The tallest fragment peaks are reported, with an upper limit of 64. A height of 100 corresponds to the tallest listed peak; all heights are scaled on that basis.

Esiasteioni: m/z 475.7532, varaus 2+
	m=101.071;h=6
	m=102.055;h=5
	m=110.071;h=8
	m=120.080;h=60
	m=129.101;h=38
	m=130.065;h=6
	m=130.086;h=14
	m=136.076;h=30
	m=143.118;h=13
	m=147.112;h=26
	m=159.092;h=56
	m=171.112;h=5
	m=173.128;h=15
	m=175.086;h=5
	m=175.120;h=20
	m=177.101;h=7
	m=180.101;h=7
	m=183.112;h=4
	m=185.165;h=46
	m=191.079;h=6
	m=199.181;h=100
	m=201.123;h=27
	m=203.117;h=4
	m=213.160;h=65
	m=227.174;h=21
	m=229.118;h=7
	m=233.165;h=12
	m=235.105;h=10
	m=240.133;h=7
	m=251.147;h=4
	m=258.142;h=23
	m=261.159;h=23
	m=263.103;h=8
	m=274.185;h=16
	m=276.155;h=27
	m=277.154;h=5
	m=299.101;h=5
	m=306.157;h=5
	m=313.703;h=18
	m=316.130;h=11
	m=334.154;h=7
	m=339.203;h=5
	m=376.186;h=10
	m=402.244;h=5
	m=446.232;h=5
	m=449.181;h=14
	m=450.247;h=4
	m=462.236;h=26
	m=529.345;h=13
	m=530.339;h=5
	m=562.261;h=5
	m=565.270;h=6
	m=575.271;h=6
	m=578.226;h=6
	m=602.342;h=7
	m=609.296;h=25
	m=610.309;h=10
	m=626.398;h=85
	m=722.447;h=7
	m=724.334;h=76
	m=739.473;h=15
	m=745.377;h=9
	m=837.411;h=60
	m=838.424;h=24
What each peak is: 102.055 = imm. E | 120.080 = imm. F | 129.101 = y1-H2O | 130.086 = y1-NH3 | 147.112 = y1 | 159.092 = imm. W | 199.181 = a2 | 201.123 = internal LD-CO | 227.174 = b2 | 229.118 = internal LD | 235.105 = internal DF-CO | 258.142 = y2-H2O | 263.103 = internal DF | 276.155 = y2 | 306.157 = internal FW-CO | 316.130 = internal WE | 334.154 = internal FW | 376.186 = internal LDF | 449.181 = internal DFW | 462.236 = y3 | 562.261 = internal LDFW | 578.226 = internal DFWE | 609.296 = y4 | 724.334 = y5 | 837.411 = y6
Sequence: ILDFWEK - confident, 99%
Formula: C47H67N9O12
Bonds covered: 6 of 6
Measured neutral mass: 949.492 Da
Residues the ladder does not order: none

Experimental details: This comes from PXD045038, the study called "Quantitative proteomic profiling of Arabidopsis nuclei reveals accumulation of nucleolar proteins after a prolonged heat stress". The sample was taken from Arabidopsis thaliana. Percoll-gradient nuclei isolation from seedlings; nuclear proteins stacked in SDS-PAGE gel, in-gel trypsin digestion; nanoAcquity nanoLC coupled to Q Exactive Plus, data-dependent acquisition, label-free XIC quantification (Proline). Sample details: strain: Col-0; material: seedling nuclei; time: 15-day-old seedlings; medium: MS medium with 1% sucrose; extract: nuclear protein extract. Proteolysis was carried out with trypsin. The mass spectrometer was Q Exactive Plus.